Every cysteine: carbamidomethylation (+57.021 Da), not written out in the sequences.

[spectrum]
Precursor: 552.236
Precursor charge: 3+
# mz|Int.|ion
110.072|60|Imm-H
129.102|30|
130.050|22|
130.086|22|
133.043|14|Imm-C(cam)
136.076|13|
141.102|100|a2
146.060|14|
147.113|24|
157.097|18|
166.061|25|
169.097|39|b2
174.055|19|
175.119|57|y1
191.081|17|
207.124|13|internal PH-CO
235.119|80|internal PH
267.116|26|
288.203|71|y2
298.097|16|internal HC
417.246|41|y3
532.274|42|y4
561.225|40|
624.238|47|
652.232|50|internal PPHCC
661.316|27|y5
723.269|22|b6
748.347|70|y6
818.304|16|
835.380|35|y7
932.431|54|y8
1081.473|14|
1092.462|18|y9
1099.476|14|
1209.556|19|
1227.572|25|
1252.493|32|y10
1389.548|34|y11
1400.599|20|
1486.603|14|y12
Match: APPHCCPSSEDEIR (99%)
PTMs: only the fixed ones
Formula: C66H103N21O25S2
Calculated mass: 1653.6875 Da
Explained intensity: 68%
Cleavages seen: 12 of 13
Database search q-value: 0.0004
Source protein: Cryptochrome-1 (LOC118264807, A0A9R0E921)
Location: 528-541
Protein's organism: Spodoptera frugiperda
Neutral mass: 1653.686 Da
Stretches of unproven order: A1-P2

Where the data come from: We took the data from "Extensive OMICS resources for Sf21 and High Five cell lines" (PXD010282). Species listed for the study: Spodoptera frugiperda and Trichoplusia ni. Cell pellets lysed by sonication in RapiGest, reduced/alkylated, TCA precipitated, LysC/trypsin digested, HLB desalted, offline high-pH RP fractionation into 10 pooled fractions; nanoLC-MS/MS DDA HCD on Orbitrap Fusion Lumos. Proteins were cut into peptides with trypsin. Charge deconvolution was applied to those fragments whose charge was readable.